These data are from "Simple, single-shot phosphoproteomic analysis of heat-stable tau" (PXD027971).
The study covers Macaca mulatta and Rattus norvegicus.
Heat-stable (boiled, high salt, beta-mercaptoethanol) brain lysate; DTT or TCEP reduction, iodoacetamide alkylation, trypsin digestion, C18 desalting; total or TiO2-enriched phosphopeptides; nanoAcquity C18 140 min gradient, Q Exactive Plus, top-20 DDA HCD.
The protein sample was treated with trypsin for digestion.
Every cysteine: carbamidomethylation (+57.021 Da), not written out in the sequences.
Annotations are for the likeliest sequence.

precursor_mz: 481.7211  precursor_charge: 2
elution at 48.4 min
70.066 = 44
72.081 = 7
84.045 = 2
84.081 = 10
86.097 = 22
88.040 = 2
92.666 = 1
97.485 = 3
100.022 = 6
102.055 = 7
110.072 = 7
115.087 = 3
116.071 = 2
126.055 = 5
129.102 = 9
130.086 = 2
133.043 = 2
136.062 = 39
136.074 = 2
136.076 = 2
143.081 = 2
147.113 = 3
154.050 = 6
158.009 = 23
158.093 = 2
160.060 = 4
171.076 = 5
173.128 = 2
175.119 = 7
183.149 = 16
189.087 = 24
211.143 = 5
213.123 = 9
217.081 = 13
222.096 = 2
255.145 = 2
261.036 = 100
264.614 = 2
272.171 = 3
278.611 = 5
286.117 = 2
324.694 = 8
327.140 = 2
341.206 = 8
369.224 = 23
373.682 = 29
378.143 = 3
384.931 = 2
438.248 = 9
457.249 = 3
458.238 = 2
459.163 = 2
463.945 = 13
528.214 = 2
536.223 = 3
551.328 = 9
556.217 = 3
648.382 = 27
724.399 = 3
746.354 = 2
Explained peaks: 175.119 -> y1 +R, 272.171 -> y2 +P, 369.224 -> y3 +P, 536.223 -> y4 +S(ph), 746.354 -> y6 +PI, 373.682 -> y6++, 217.081 -> b2 +SE, 158.093 -> y1-NH3, 255.145 -> y2-NH3, 438.248 -> y4-H3PO4, 551.328 -> y5-H3PO4, 648.382 -> y6-H3PO4, 324.694 -> y6-H3PO4++, 189.087 -> a2, 378.143 -> int(PIS(ph)), 70.066 -> immonium P, 84.045 -> immonium E-H2O, 86.097 -> immonium L/I, 102.055 -> immonium E
Possible identities:
1) SEPIS(ph)PPR (prob. 0.99)
Mods: phosphorylation on S5; Theoretical neutral mass: 961.4270 Da; Intensity explained: 42%; Bonds covered: 5 of 7; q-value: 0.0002; Residues whose order the peaks leave open: S1-E2, P3-I4